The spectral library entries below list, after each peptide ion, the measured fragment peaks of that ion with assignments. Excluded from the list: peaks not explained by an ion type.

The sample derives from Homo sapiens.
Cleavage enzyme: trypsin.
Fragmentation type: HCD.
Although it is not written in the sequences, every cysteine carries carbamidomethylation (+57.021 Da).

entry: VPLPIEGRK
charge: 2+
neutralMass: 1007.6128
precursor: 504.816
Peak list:
129.10:2 (y1-H2O)
169.13:15 (a2)
183.15:24 (internal PL-CO)
197.13:36 (b2)
211.14:16 (internal PL)
310.21:12 (b3)
341.20:2 (y6-H2O²⁺)
350.21:58 (y6²⁺)
360.24:6 (y3)
406.75:9 (y7²⁺)
455.28:23 (y8²⁺)
489.28:8 (y4)
553.32:3 (internal PIEGR)
602.36:6 (y5)
682.39:3 (y6-NH3)
699.42:100 (y6)
812.50:20 (y7)
909.55:7 (y8)
$$$$
Match probability: 99%

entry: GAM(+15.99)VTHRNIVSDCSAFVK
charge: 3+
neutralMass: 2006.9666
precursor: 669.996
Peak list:
101.07:19 (a2)
110.07:22 (H immonium)
120.08:58 (F immonium)
129.07:17 (b2)
129.10:55 (y1-H2O)
130.09:39 (y1-NH3)
147.11:73 (y1)
246.18:31 (y2)
276.10:41 (b3)
442.21:53 (b8²⁺)
498.76:62 (b9²⁺)
548.29:33 (b10²⁺)
627.31:32 (y16³⁺)
648.66:100 (prec-CH4SO³⁺)
698.36:23 (y12²⁺)
711.35:19 (y6)
766.89:32 (y13²⁺)
767.38:34 (y13²⁺ isotope)
799.36:31 (b15-H2O²⁺)
808.37:38 (b15²⁺)
817.41:63 (y14²⁺)
866.94:61 (y15²⁺)
881.90:20 (b16²⁺)
913.41:79 (y8)
1012.48:38 (y9)
$$$$
Match probability: 99%